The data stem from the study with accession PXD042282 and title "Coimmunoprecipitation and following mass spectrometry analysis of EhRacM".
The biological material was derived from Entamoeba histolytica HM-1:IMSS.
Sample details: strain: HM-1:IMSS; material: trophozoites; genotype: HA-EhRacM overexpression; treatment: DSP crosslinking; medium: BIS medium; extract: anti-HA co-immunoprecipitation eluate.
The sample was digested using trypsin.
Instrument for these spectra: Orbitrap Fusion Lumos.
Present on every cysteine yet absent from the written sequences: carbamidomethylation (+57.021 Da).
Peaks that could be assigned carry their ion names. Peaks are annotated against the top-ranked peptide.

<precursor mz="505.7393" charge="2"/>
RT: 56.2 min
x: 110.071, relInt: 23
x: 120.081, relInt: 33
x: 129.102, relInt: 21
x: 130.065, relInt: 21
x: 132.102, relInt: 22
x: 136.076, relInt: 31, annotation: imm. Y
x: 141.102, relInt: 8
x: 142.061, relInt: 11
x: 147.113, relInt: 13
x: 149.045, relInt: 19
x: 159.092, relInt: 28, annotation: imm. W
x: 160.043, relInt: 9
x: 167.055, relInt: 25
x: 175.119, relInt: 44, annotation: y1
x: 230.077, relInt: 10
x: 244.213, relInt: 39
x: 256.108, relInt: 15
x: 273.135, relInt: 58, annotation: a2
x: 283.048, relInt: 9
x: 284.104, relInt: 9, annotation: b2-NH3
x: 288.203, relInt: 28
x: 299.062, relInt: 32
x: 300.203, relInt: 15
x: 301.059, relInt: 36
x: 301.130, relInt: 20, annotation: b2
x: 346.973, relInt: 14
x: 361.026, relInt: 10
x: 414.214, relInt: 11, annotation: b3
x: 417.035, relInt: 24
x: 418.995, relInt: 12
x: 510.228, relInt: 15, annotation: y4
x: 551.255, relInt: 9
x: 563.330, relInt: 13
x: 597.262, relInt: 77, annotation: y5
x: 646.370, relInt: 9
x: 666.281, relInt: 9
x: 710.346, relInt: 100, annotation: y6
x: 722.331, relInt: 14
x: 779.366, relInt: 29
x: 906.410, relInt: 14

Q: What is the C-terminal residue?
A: Arginine, written R.

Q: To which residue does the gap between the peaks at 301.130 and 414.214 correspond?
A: Measured gap 113.084 versus residue mass 113.084: a match to leucine or isoleucine (L/I).

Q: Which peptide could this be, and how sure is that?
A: NWLSYGDR 99%

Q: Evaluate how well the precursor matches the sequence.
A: The computed m/z is 505.7381; the error is therefore +2.3 ppm.

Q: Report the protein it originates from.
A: Rab family GTPase (EHI_008350, A0A8U0WPT5), residues 96 to 103; the same sequence is also encoded elsewhere (other genes: 1).